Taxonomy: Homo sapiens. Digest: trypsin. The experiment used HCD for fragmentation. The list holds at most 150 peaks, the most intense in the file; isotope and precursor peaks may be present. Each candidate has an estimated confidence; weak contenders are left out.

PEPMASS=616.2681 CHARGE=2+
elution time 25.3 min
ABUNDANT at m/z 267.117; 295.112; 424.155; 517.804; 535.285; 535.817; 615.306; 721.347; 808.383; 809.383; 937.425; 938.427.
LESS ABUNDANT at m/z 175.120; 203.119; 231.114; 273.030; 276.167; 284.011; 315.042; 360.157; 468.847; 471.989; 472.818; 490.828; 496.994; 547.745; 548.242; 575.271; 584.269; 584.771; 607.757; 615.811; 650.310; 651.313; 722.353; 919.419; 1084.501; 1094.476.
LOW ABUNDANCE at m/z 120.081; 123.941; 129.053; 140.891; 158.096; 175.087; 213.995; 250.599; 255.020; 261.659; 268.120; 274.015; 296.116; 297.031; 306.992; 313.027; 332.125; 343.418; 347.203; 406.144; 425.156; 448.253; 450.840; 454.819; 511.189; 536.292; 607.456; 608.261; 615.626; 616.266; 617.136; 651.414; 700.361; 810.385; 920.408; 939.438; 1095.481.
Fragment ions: 175.120 [y1] | 276.167 [y2] | 347.203 [y3] | 448.253 [y4] | 535.285 [y5] | 650.310 [y6] | 721.347 [y7] | 808.383 [y8] | 937.425 [y9] | 1084.501 [y10] | 295.112 [b2] | 424.155 [b3] | 511.189 [b4] | 919.419 [y9-H2O] | 231.114 [b2-CH4SO] | 360.157 [b3-CH4SO] | 406.144 [b3-H2O] | 267.117 [a2] | 584.269 [precursor-CH4SO++] | 607.757 [precursor-NH3++] | 616.266 [precursor++] | 120.081 [imm(F)] | 268.120 [a2 isotope] | 296.116 [b2 isotope] | 425.156 [b3 isotope] | 536.292 [y5 isotope] | 584.771 [precursor-CH4SO++ isotope] | 608.261 [precursor-NH3++ isotope] | 651.313 [y6 isotope] | 722.353 [y7 isotope] | 809.383 [y8 isotope] | 810.385 [y8 2nd isotope] | 938.427 [y9 isotope] | 939.438 [y9 2nd isotope]
Likeliest peptide: M(+15.99)FESADSTATR (99%)
Calculated mass: 1230.5187 Da; Precursor error: +2.4 ppm; Bond coverage: 10 of 10; Protein: Coiled-coil domain-containing protein 32 (CCDC32, Q9BV29); Protein positions: 3-13; Observed mass: 1230.522 Da; Stretches of unproven order: none